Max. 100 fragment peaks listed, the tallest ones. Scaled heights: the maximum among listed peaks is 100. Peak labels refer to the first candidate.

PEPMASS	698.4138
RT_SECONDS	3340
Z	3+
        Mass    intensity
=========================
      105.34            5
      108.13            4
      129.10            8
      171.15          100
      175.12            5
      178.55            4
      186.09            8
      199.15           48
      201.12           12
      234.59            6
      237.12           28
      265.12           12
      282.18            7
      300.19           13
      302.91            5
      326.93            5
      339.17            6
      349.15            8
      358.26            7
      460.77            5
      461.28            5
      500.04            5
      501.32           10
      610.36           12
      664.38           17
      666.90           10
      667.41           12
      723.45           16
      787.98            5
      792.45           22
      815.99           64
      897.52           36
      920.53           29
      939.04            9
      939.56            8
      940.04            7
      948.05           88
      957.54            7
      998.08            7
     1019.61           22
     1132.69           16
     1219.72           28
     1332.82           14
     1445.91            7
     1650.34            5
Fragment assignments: y(1) +R at 175.12, y(5) at 501.32, y(6) +Y at 664.38, y(7) +Q at 792.45, y(8) +K at 920.53, y(8)(2+) at 460.77, y(9) +V at 1019.61, y(10) +L at 1132.69, y(11) +S at 1219.72, y(11)(2+) at 610.36, y(12) +L at 1332.82, y(12)(2+) at 666.90, y(13) +L at 1445.91, y(13)(2+) at 723.45, y(15)(2+) +GQ at 815.99, y(16)(2+) +Y at 897.52, y(17)(2+) +T at 948.05, b(2) +VV at 199.15, b(3) +T at 300.19, y(17)-18(2+) at 939.04, b(3)-18 at 282.18, a(2) at 171.15, int(GQ) at 186.09, int(VT) at 201.12, int(TY-28) at 237.12, int(TY) at 265.12, int(YGQ) at 349.15, y(12)(2+)+i at 667.41
ID: VVTYGQLLSLVKQYAAALR
ID confidence: 99%
Elemental formula: C97H161N25O26
Monoisotopic mass: 2092.2045 Da
Error: +7.2 ppm
Cleavages seen: 13 of 18
Precursor neutral mass: 2092.220 Da
Order taken from the database: G5-Q6, A15-L18

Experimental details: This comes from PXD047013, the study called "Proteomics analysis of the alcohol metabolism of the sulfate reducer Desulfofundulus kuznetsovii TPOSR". Species: Desulfofundulus sp. TPOSR. Conditions of this sample: strain: TPOSR (DSM 110707); genome: GCF_011393055.1; material: cells; treatment: methanol (20 mM) as electron donor; time: mid-exponential phase. Proteins were digested with trypsin. Recorded with HCD fragmentation (instrument: Orbitrap Exploris 480).